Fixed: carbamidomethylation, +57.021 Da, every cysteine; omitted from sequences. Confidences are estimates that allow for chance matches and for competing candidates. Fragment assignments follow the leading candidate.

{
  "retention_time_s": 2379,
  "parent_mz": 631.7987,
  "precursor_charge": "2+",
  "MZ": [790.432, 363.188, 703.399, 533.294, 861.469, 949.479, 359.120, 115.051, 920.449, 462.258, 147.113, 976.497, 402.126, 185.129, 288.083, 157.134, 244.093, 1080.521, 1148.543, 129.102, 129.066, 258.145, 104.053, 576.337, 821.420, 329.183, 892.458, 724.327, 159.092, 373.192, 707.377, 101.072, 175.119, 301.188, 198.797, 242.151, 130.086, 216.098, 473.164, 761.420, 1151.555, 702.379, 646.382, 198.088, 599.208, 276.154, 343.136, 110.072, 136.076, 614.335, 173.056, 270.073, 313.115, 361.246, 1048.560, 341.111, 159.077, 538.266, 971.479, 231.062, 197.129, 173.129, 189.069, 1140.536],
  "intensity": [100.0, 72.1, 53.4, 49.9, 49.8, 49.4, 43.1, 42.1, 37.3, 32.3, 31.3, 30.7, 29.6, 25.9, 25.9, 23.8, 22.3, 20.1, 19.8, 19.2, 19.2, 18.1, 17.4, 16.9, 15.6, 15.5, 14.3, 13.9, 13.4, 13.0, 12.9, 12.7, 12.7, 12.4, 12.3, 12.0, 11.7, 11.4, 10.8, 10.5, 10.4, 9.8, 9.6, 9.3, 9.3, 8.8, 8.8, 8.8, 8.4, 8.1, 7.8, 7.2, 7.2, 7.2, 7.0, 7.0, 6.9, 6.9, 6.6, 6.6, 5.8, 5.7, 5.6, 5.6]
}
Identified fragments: 147.113 is y1+; 276.154 is y2+; 363.188 is y3+; 462.258 is y4+; 533.294 is y5+; 646.382 is y6+; 703.399 is y7+; 790.432 is y8+; 861.469 is y9+; 976.497 is y10+; 1148.543 is y12+; 115.051 is b1+; 402.126 is b4+; 473.164 is b5+; 129.102 is y1-H2O+; 130.086 is y1-NH3+; 258.145 is y2-H2O+; 599.208 is b7-H2O+; 157.134 is internal LA-CO; 159.077 is internal AS; 173.056 is internal GD; 185.129 is internal LA; 198.088 is internal ASG-H2O; 216.098 is internal ASG; 231.062 is internal DD; 242.151 is internal GLA; 288.083 is internal GDD; 329.183 is internal ASGL; 359.120 is internal GDDA
Interpretation: (+43.01)-AGDDASGLAVSEK
Probability: 80%
Competing matches: other (20%)
Measured neutral mass: 1261.583 Da

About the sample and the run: Sample conditions: organism: Treponema phagedenis; material: cell pellet. For digestion, trypsin was used. The instrument in this experiment was Q Exactive.